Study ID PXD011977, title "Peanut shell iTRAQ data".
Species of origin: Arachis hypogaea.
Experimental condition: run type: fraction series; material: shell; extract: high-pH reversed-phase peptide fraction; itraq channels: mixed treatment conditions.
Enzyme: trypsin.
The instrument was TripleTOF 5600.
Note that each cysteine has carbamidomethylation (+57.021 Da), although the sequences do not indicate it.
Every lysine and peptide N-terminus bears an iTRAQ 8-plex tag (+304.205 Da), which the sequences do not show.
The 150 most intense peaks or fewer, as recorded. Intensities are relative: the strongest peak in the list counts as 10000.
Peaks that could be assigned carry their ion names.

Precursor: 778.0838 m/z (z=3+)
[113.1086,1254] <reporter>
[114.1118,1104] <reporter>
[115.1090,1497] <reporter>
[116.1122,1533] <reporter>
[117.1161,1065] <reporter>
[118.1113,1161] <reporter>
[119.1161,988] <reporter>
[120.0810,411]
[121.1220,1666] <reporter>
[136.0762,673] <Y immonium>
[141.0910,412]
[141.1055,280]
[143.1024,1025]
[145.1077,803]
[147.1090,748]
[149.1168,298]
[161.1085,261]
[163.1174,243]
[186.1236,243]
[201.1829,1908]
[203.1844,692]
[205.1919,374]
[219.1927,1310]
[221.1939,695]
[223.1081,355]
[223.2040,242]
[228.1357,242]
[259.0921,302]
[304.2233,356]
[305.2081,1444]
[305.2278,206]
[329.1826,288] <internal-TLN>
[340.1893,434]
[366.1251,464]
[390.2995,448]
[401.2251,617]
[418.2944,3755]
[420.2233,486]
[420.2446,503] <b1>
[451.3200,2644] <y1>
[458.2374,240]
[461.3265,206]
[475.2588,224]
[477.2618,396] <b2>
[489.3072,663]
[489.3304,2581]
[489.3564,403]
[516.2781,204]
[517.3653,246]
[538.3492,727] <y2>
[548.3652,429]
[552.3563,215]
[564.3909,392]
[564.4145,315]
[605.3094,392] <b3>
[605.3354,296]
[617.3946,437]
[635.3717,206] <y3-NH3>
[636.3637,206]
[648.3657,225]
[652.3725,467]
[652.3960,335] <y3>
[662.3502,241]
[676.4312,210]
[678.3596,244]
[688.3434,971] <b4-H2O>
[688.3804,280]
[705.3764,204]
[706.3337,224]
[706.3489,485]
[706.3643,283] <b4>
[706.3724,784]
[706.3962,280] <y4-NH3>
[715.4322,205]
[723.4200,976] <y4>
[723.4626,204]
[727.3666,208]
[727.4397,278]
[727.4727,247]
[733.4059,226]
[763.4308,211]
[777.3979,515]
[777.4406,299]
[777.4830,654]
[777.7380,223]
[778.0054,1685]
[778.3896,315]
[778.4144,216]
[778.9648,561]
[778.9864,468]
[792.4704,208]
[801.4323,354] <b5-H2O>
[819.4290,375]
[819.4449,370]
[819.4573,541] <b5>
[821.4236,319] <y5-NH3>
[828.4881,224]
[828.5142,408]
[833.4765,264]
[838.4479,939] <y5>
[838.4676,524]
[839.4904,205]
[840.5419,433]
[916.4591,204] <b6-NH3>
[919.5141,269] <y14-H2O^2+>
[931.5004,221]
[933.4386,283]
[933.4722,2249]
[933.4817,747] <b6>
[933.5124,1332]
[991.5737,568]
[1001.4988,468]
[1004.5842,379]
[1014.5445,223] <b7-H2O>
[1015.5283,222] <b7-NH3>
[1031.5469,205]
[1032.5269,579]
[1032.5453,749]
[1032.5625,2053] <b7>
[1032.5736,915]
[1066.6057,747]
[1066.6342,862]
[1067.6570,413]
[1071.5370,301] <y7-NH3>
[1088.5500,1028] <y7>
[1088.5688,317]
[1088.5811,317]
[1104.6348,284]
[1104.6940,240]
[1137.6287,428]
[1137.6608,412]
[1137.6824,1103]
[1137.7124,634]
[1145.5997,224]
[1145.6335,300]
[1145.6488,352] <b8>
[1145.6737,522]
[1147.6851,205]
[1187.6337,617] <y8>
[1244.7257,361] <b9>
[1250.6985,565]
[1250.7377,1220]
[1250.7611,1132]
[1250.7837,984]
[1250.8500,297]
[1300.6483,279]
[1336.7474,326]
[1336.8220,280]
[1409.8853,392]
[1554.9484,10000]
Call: N[Deamidated]GQTLNVLVSYDANSK, 99%
Elemental formula: C87[13C]14H166N26[15N]2O34
Calculated monoisotopic mass: 2331.2532 Da
Mass error: -10.1 ppm
Share of listed intensity explained: 28%
Neutral mass: 2331.230 Da
Order not shown by the fragments: S10-Y11